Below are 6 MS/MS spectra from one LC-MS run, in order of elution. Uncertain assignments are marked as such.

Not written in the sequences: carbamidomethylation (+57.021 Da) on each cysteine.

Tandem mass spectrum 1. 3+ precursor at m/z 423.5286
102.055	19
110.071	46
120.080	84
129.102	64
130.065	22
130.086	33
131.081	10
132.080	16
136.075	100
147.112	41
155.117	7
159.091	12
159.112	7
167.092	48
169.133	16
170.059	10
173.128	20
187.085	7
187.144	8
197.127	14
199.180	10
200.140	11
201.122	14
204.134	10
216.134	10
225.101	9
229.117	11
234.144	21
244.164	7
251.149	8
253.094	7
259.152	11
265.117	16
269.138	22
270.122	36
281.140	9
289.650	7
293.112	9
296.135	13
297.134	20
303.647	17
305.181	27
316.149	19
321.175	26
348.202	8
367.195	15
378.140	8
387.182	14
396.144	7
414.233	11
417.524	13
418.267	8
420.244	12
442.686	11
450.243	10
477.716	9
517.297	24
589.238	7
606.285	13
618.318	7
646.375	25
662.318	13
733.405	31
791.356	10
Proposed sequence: none found
Measured neutral mass: 1267.564 Da

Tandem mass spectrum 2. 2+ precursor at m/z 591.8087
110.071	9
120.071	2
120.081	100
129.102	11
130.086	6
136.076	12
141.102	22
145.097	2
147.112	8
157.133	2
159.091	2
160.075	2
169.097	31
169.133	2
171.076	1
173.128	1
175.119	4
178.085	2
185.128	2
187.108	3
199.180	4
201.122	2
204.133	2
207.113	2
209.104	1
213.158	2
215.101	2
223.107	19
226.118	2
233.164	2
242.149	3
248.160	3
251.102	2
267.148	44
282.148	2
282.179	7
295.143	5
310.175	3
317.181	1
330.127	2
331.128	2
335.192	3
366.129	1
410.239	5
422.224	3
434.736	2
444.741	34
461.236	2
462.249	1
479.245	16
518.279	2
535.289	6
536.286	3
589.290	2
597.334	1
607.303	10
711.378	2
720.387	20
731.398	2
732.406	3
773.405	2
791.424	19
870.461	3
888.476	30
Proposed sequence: none found
Measured neutral mass: 1181.603 Da

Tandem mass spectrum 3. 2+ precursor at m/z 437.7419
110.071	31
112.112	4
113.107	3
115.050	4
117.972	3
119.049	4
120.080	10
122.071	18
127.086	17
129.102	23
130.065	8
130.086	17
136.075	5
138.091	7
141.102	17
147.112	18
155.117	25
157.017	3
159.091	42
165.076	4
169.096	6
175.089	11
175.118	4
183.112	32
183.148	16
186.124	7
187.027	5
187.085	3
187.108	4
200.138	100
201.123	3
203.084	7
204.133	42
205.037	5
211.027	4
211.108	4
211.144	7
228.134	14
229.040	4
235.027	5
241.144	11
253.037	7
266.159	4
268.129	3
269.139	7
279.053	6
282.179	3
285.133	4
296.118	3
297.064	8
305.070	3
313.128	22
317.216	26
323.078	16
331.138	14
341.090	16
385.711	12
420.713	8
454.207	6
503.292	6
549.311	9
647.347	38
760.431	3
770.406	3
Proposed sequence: NLGSWLGK
Conf.: probable, 95%
Calculated monoisotopic mass: 873.4709 Da
Error: -1.8 ppm
Intensity explained: 49%
Measured neutral mass: 873.469 Da
Peak assignments: y1-H2O at 129.102 | y1-NH3 at 130.086 | y1 at 147.112 | immonium W at 159.091 | y2-H2O at 186.124 | y2-NH3 at 187.108 | a2 at 200.138 | y2 at 204.133 | b2-NH3 at 211.108 | b2 at 228.134 | b3-NH3 at 268.129 | GSW-H2O internal at 313.128 | y3 at 317.216 | GSW internal at 331.138 | y4 at 503.292 | y6 at 647.347 | y7 at 760.431

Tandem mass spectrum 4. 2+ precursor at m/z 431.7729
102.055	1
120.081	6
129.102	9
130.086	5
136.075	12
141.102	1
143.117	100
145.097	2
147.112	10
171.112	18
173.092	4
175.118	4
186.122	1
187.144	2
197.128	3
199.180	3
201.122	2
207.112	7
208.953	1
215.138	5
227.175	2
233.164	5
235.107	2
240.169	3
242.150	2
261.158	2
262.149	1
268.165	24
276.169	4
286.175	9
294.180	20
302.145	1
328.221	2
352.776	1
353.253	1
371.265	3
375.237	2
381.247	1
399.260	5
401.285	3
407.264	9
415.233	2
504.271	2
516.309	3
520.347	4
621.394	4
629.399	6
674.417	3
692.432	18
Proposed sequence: GIATIIFK
Conf.: probable, 95%
Calculated monoisotopic mass: 861.5324 Da
Error: -1.3 ppm
Intensity explained: 82%
Measured neutral mass: 861.531 Da
Peak assignments: immonium F at 120.081 | y1-H2O at 129.102 | y1-NH3 at 130.086 | a2 at 143.117 | AT-CO internal at 145.097 | y1 at 147.112 | b2 at 171.112 | AT internal at 173.092 | TI-CO internal at 187.144 | TI-H2O internal at 197.128 | II-CO internal at 199.180 | TI internal at 215.138 | II internal at 227.175 | IF-CO internal at 233.164 | b3 at 242.150 | IF internal at 261.158 | IAT-H2O internal at 268.165 | y2-H2O at 276.169 | IAT internal at 286.175 | y2 at 294.180 | TII internal at 328.221 | IATI internal at 399.260 | y3 at 407.264 | y4 at 520.347 | y5 at 621.394 | y6-H2O at 674.417 | y6 at 692.432

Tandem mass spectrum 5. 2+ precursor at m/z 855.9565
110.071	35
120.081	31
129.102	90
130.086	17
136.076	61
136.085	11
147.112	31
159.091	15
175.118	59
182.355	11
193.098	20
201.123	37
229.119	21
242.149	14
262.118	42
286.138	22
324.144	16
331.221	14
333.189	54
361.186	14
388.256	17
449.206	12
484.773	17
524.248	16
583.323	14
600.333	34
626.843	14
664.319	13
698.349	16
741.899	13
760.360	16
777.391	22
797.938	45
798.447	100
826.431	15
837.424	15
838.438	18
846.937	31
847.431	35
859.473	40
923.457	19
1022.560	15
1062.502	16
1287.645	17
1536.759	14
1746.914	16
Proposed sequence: unidentified
Measured neutral mass: 1709.898 Da

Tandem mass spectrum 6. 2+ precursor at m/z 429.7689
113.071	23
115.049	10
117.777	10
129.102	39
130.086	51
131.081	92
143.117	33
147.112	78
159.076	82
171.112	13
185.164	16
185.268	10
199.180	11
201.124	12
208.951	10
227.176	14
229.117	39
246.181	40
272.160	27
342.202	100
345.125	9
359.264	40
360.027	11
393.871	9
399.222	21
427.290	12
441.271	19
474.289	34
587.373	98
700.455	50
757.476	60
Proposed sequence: TGLLDLVK
Conf.: secure, 99%
Calculated monoisotopic mass: 857.5222 Da
Error: +1.2 ppm
Intensity explained: 89%
Measured neutral mass: 857.523 Da
Peak assignments: y1-H2O at 129.102 | y1-NH3 at 130.086 | a2 at 131.081 | GL-CO internal at 143.117 | y1 at 147.112 | b2 at 159.076 | GL internal at 171.112 | LL-CO internal at 199.180 | LD-CO internal at 201.124 | LL internal at 227.176 | LD internal at 229.117 | y2 at 246.181 | b3 at 272.160 | LLD internal at 342.202 | y3 at 359.264 | GLLD internal at 399.222 | LDLV internal at 441.271 | y4 at 474.289 | y5 at 587.373 | y6 at 700.455 | y7 at 757.476

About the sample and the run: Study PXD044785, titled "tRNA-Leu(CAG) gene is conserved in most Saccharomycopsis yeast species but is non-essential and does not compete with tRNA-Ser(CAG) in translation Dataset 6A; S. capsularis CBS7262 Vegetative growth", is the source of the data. Sample source (organism): Saccharomycopsis capsularis. The study asks whether the conserved tRNA-Leu(CAG) gene in Saccharomycopsis yeasts causes CUG codons to be translated as leucine, particularly during sporulation. This dataset profiles the proteome of vegetatively grown S. capsularis CBS7262. One sample was analysed as a fractionated digest and as a whole cell lysate, to check CUG codon translation by mass spectrometry. The sample: strain: CBS7262; material: cells; time: vegetative growth, 3 days; medium: YPD agar. The proteins had been digested by trypsin. The instrument in this experiment was Q Exactive; ions were fragmented by HCD.